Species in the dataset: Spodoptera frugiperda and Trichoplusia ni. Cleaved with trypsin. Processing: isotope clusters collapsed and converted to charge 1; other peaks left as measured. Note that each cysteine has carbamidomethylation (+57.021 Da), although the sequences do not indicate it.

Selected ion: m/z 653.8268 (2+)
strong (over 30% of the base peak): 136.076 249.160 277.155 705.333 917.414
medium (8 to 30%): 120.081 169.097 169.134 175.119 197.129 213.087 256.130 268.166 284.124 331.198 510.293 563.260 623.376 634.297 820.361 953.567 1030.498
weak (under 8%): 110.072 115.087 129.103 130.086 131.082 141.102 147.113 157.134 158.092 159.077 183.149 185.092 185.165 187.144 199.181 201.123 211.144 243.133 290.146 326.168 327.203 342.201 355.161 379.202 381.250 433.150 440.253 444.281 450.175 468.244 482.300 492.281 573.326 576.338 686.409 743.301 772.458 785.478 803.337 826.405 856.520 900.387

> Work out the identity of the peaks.
imm Y at 136.076, y1-NH3 at 158.092, y1 at 175.119, int LP-CO at 183.149, int PD-CO at 185.092, int LP at 211.144, int PD at 213.087, a2 at 249.160, b2 at 277.155, int PDA at 284.124, y2 at 290.146, int LPD at 326.168, int PDAA at 355.161, y3-NH3 at 433.150, y3 at 450.175, int PDAAL at 468.244, y4 at 563.260, y5 at 634.297, y6 at 705.333, y7-NH3 at 803.337, y7 at 820.361, y8-NH3 at 900.387, y8 at 917.414, y9 at 1030.498

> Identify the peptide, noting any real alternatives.
YLLPDAALCDR
ID confidence: near certain

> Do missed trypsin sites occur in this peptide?
None present.

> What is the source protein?
Large ribosomal subunit protein uL10m (LOC118273126, A0A9R0D9U4, Spodoptera frugiperda), residues 53 to 63 (shared; other genes: 1).

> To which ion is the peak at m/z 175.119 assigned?
Ion y1 is the peak at m/z 175.119: the last residue (R), charge 1+.